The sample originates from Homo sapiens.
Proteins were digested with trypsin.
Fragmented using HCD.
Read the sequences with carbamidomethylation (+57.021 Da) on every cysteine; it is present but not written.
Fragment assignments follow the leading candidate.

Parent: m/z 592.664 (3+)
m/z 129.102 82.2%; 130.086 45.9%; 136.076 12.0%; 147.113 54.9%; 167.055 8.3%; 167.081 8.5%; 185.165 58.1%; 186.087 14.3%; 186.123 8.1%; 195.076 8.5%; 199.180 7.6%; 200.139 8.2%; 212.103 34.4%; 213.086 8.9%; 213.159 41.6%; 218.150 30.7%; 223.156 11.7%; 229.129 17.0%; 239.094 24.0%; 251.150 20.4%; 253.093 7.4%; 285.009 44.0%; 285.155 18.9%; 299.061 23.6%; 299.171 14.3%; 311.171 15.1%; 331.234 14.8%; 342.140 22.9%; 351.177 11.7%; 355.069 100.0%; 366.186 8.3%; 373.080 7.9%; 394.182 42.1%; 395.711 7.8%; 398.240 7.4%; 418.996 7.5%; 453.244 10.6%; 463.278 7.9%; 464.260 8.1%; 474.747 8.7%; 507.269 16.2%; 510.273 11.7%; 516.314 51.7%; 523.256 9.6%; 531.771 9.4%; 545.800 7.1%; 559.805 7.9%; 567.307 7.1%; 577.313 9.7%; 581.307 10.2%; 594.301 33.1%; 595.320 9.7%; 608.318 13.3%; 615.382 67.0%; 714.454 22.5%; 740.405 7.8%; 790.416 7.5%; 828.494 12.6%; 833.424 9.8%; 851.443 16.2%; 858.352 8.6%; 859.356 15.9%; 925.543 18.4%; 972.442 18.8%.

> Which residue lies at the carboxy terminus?
Lysine, symbol K.

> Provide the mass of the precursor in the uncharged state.
By the relation M = (m/z − 1.00728) × 3, M is 1774.970 Da.

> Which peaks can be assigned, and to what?
147.113,y1+
218.150,y2+
331.234,y3+
516.314,y5+
615.382,y6+
714.454,y7+
828.494,y8+
925.543,y9+
463.278,y9++
394.182,b4+
507.269,b5+
608.318,b6+
851.443,b8+
474.747,b9++
531.771,b10++
581.307,b11++
129.102,y1-H2O+
130.086,y1-NH3+
200.139,y2-H2O+
833.424,b8-H2O+
523.256,b10-NH3++
229.129,a3+
366.186,a4+
285.155,internal-VGQ
299.171,internal-GQL
311.171,internal-PNV
398.240,internal-VGQL
595.320,internal-PNVVGQ

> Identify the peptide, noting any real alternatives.
  [Carbamyl]-GGVHLTKDPNVVGQLAK 0.99

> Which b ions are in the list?
b4, b5, b6, b8, b9, b10 and b11.